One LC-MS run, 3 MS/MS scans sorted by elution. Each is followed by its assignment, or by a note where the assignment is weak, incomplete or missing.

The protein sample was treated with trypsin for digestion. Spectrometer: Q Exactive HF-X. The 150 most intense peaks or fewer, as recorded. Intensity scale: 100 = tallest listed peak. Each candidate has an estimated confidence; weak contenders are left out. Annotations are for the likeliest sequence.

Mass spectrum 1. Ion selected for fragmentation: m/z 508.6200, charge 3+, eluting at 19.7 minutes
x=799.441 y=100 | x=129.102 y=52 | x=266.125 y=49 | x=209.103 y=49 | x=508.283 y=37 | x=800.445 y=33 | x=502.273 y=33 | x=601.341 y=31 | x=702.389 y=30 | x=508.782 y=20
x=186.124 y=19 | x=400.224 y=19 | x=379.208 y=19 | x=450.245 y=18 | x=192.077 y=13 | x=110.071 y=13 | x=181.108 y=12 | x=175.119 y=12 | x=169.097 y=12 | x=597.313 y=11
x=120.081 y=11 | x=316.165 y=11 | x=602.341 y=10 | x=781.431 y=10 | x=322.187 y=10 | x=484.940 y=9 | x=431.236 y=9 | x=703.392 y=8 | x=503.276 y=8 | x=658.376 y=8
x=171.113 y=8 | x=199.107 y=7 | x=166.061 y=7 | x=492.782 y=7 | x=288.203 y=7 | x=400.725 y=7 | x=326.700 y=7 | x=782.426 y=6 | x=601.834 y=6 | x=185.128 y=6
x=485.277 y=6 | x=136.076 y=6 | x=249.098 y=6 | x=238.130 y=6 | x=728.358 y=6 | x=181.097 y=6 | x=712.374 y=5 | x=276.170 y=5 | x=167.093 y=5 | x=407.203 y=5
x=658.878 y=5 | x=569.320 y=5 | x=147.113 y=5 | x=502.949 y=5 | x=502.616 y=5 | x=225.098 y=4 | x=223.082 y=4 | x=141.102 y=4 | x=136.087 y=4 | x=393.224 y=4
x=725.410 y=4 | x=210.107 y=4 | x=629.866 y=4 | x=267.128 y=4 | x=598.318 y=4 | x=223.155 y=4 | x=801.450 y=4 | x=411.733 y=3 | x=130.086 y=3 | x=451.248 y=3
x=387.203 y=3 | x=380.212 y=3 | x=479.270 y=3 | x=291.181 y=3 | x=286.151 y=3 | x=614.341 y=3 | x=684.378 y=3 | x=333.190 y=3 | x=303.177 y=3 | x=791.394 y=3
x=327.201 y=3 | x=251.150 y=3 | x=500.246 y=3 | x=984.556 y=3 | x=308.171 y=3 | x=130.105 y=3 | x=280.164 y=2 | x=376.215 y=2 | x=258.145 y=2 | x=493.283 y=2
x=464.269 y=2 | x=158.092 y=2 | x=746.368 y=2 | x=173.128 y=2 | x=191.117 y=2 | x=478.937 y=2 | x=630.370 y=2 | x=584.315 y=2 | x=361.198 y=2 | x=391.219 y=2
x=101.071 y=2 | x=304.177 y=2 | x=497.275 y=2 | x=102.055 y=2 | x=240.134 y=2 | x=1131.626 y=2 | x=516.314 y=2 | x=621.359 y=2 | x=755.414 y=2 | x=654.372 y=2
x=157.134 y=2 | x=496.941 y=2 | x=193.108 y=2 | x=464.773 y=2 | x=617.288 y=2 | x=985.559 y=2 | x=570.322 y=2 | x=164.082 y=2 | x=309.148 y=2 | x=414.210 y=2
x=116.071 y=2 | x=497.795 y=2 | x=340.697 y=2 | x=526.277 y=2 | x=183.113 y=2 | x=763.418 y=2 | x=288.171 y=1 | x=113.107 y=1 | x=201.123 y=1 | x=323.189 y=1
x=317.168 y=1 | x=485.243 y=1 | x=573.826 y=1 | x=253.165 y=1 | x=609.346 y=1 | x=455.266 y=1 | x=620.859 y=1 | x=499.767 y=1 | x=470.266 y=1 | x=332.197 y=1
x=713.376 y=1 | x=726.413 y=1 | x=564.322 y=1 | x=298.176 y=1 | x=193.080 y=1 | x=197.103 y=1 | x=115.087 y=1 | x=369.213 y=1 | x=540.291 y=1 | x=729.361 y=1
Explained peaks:
101.071	immonium Q
110.071	immonium H
120.081	immonium F
157.134	int. IA-CO
158.092	y1-NH3
171.113	int. VA
173.128	int. TV-CO
175.119	y1
181.097	int. PT-H2O
181.108	a2
183.113	int. TV-H2O
185.128	int. IA
199.107	int. PT
201.123	int. TV
209.103	b2
210.107	b2 iso1
223.155	int. HI-CO
251.150	int. HI
280.164	int. PTV-H2O
286.151	y2-NH3
298.176	int. PTV
303.177	y2
322.187	b3
323.189	b3 iso1
332.197	int. IAF
333.190	int. FK(cam)
369.213	int. PTVA
391.219	y7-H2O^2
393.224	b4
400.224	y7^2
400.725	y7^2 iso1
411.733	b7^2
414.210	y3-NH3
431.236	y3
484.940	y12^3
485.243	y4-NH3
485.277	y12^3 iso1
492.782	y8^2
493.283	y8^2 iso1
497.275	int. PTVAQ
502.273	y4
502.616	parent-H2O^3
502.949	parent-H2O^3 iso1
503.276	y4 iso1
540.291	b5
584.315	y5-NH3
601.341	y5
601.834	y10^2
602.341	y5 iso1
658.376	y11^2
658.878	y11^2 iso1
684.378	y6-H2O
702.389	y6
703.392	y6 iso1
725.410	b6
726.413	b6 iso1
781.431	y7-H2O
799.441	y7
800.445	y7 iso1
801.450	y7 iso2
984.556	y8
985.559	y8 iso1
1131.626	y9
ID: AHIAFK(cam)PTVAQQR (55%); else AH(cam)IAFKPTVAQQR (10%); else (cam)-AHIAFKPTVAQQR (5%); else something unlisted (30%)
The fragments leave the site open.
Neutral mass: 1522.838 Da

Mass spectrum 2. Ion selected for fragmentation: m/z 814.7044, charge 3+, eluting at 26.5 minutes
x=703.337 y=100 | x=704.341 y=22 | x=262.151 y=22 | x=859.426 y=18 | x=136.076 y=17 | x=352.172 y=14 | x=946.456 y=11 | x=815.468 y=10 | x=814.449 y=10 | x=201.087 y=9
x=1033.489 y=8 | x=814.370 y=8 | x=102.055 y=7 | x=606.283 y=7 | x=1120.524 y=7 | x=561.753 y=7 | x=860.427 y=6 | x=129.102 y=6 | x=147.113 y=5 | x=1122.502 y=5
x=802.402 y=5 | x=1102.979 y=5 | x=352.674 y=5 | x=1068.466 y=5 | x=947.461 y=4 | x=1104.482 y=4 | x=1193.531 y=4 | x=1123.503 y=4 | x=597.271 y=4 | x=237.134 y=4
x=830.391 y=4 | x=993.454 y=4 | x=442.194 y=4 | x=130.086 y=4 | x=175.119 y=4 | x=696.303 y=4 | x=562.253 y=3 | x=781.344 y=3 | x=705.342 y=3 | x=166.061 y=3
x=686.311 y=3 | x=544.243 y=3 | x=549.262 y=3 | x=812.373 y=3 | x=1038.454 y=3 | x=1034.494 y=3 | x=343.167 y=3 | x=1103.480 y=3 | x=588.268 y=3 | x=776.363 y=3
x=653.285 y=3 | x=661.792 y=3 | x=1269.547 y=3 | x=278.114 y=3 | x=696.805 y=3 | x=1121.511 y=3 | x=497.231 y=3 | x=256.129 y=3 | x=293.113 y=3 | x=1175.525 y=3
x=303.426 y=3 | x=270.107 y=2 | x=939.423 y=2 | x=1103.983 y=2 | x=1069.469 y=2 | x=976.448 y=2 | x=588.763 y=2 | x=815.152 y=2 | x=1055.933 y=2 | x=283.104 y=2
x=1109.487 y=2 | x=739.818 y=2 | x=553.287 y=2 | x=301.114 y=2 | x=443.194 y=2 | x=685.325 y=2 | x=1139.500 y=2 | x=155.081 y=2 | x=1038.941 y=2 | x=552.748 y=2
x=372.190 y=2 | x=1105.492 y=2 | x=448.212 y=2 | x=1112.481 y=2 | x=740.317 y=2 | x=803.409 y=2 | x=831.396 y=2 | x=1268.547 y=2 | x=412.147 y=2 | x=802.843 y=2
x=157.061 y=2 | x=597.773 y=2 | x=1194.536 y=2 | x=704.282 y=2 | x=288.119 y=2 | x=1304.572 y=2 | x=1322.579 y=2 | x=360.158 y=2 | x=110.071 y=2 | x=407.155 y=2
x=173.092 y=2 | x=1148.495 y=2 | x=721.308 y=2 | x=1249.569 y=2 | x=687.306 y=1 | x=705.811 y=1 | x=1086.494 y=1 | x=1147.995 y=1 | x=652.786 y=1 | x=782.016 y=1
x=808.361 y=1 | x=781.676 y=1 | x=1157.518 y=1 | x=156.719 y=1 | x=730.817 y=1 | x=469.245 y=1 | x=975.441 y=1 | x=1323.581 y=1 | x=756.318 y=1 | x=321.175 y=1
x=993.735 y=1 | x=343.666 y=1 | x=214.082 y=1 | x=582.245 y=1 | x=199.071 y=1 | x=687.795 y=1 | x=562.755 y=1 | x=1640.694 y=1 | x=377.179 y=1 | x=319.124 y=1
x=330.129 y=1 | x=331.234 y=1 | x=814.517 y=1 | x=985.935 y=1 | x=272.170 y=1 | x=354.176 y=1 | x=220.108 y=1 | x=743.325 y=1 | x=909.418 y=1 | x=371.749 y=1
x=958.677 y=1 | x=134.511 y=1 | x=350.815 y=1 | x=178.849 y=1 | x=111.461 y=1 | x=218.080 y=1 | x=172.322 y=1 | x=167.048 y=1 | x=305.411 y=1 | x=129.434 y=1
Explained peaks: nothing assigned
ID: no confident match
Neutral mass: 2441.091 Da

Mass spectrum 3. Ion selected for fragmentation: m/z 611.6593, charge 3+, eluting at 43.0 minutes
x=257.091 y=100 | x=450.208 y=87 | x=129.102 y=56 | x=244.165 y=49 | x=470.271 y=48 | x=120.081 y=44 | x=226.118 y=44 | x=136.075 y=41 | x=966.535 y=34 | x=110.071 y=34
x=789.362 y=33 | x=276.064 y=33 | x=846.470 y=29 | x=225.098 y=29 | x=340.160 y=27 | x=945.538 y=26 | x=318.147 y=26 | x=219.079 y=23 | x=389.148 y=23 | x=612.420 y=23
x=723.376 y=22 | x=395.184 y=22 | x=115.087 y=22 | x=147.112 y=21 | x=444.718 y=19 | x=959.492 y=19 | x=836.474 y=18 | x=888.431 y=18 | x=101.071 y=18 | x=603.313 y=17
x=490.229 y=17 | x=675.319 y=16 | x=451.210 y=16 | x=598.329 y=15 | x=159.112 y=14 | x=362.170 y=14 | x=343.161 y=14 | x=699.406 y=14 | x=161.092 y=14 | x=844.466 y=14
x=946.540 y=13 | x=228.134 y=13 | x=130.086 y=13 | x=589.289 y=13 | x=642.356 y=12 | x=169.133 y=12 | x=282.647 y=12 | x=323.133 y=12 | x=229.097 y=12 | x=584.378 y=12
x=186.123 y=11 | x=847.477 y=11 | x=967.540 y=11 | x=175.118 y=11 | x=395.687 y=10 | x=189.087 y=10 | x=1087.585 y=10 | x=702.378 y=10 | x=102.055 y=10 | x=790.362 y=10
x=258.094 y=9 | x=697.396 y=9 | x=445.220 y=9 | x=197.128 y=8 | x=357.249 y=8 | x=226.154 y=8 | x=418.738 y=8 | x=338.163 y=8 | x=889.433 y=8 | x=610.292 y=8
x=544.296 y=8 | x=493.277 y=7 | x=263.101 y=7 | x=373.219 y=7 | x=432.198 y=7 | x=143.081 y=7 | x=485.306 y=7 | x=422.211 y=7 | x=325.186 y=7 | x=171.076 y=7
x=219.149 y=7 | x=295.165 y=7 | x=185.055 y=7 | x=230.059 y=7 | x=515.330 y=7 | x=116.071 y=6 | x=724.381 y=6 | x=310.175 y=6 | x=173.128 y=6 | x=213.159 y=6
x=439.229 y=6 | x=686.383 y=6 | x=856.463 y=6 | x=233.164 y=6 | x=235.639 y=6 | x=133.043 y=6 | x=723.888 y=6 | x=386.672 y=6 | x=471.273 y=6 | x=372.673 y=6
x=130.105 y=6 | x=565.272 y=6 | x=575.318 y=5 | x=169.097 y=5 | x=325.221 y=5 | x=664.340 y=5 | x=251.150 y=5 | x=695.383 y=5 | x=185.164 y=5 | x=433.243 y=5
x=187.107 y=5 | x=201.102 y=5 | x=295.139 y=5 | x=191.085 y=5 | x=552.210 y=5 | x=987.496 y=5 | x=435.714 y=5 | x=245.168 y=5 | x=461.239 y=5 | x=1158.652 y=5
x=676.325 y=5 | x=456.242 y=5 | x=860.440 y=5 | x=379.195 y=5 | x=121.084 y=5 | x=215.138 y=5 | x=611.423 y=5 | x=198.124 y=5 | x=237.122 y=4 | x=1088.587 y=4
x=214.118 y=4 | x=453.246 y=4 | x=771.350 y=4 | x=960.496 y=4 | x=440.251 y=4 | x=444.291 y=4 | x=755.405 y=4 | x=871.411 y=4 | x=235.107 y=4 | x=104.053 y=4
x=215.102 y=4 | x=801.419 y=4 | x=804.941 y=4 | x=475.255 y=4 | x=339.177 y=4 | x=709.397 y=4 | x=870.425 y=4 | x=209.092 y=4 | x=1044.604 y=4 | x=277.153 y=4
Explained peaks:
101.071	immonium Q
110.071	immonium H
120.081	immonium F
121.084	immonium F iso1
129.102	y1-H2O
130.086	y1-NH3
130.105	y1-H2O iso1
147.112	y1
225.098	b2
226.154	y2-H2O
244.165	y2
245.168	y2 iso1
338.163	b6^2
340.160	int. PQN
343.161	int. DVQ
357.249	y3
362.170	int. VFD
386.672	b7-NH3^2
395.184	b7^2
395.687	b7^2 iso1
422.211	a4
432.198	b4-H2O
435.714	b8-H2O^2
439.229	int. PQNV
444.718	b8^2
445.220	b8^2 iso1
450.208	b4
451.210	b4 iso1
456.242	int. DVQI
461.239	int. VVFD
485.306	y4
490.229	int. FDVQ
565.272	int. PQPQN
584.378	y5
664.340	int. PQPQNV
675.319	b6
676.325	b6 iso1
699.406	y6
771.350	b7-H2O
789.362	b7
790.362	b7 iso1
804.941	y14^2
846.470	y7
847.477	y7 iso1
860.440	a8
870.425	b8-H2O
871.411	b8-NH3
888.431	b8
889.433	b8 iso1
945.538	y8
946.540	y8 iso1
987.496	b9
1044.604	y9
1158.652	y10
ID: HSPQPQNVVFDVQIPK (99%)
Modifications: none
Calculated monoisotopic mass: 1831.9581 Da
Cleavages seen: 12 of 15
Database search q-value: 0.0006
Neutral mass: 1831.956 Da
Termini: one end was not made by the enzyme